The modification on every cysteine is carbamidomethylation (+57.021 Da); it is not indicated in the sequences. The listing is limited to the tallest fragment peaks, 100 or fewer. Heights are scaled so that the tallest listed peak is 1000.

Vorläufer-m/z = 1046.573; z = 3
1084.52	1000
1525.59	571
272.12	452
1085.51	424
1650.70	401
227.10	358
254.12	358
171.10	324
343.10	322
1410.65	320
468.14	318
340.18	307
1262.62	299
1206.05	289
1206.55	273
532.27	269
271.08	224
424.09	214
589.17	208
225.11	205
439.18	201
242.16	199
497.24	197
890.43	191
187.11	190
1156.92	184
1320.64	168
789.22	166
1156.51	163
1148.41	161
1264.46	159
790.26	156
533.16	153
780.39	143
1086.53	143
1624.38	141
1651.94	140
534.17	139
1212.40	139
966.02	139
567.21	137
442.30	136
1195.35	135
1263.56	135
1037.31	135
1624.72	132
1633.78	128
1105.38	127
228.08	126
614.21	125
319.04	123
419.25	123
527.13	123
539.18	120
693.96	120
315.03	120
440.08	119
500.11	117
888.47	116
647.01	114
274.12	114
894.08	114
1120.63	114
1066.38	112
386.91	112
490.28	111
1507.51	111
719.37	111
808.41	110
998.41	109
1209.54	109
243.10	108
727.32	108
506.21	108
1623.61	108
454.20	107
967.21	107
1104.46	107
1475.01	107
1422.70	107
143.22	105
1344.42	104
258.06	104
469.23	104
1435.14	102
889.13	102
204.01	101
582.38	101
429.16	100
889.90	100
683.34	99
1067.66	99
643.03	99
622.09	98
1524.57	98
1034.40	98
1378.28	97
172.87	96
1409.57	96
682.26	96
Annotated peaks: 1084.52 y10, 272.12 b3, 1085.51 y10 isotope, 1650.70 y15, 254.12 b3-H2O, 171.10 b2, 1262.62 y23 2+, 1206.05 y22 2+, 589.17 y5, 890.43 y16 2+, 1156.92 y21 2+, 789.22 y7, 442.30 y4, 1633.78 y15-NH3, 614.21 b7, 888.47 y8, 808.41 b9-H2O, 727.32 b8, 1422.70 y13-NH3
Top candidate: AVTLDGGLVYEAGLKPNNLKPVVAEFHGTK
Chance of being right: 0.90
Intensity explained: 30%; Bonds covered: 12 of 29; Neutral mass: 3136.697 Da; Specificity: one end was not made by the enzyme; Order not shown by the fragments: A1-V2, L4-G7, Y10-L14, P16-K20, P21-V22, A24-E25, H27-K30

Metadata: The digest was prepared with trypsin. Fragment ions were generated by HCD. Fragment m/z values are accurate only to about 0.5.